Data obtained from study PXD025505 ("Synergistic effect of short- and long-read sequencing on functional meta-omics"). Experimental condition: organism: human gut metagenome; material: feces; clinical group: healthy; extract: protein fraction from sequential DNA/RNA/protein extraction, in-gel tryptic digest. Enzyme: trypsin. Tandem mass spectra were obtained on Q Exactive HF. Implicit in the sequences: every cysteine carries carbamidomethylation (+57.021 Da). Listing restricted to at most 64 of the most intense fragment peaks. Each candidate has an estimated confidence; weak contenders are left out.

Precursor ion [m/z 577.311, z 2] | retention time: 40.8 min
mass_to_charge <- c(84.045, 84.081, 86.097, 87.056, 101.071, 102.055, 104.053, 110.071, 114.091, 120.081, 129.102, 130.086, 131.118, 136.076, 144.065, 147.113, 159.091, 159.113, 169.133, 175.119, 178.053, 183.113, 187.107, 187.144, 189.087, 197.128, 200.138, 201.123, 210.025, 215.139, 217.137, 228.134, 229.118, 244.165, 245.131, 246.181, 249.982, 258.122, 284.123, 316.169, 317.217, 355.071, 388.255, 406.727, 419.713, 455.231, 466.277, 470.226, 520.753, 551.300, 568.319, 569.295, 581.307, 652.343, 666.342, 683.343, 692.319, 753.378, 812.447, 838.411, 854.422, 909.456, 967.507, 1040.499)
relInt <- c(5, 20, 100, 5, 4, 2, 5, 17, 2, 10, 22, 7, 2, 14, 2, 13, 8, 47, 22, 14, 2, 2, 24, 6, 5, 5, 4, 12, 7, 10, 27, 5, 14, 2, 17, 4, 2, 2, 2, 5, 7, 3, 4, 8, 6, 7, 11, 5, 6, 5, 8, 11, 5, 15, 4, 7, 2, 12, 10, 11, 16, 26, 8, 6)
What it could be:
  SVITSDYAAVK 99%
PTMs: none | Theoretical neutral mass: 1152.6027 Da | Cleavages seen: 8 of 10 | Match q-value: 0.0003 | Observed mass: 1152.607 Da
Peaks accounted for:
84.08 imm. K-NH3
86.10 imm. L/I
129.10 y1-H2O+
130.09 y1-NH3+
136.08 imm. Y
147.11 y1+
159.11 a2+
187.11 b2+
246.18 y2+
317.22 y3+
388.26 y4+
666.34 y6+
753.38 y7+
854.42 y8+
967.51 y9+
Looks chimeric with: IMAWADKYR, 2+, precursor 577.30. Ions: y1+ 175.12, b2+ 245.13, b3+ 316.17, y3+ 466.28, y4+ 581.31, y5+ 652.34, y7+ 909.46, y8+ 1040.50